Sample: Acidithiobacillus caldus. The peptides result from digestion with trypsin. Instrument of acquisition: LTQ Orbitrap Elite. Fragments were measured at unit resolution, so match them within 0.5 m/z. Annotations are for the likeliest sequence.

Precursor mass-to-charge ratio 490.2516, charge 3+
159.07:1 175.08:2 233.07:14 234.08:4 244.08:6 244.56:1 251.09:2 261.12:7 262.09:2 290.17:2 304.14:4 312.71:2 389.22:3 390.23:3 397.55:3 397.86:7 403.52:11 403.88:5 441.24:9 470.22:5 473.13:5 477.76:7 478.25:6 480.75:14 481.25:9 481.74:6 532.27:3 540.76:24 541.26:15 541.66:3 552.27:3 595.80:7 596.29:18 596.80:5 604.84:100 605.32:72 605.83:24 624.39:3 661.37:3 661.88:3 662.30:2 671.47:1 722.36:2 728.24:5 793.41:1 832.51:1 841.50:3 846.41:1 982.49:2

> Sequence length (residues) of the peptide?
Its length is 12 residues.

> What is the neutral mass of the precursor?
The m/z less the proton mass (1.00728), all multiplied by 3, is 1467.733 Da.

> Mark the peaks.
y5 (624.39); y5(2+) (312.71); y9(2+) (541.26); y10(2+) (604.84); y10(3+) (403.52); y11(2+) (661.37); y11(3+) (441.24); b2 (261.12); b3 (389.22); b8 (982.49); y4-NH3 (470.22); y10-H2O(2+) (595.80); a2 (233.07)

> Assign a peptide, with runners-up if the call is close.
FIQGNREHPTNR
Probability: 99%

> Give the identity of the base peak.
m/z 604.84 corresponds to y10(2+), i.e. the last 10 residues (QGNREHPTNR), charge 2+.

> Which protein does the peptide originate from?
Formate dehydrogenase (BAE30_07345, A0A1E7YWK7), residues 41 to 52.

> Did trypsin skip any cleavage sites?
Missed cleavages: 1; C-terminal to R6.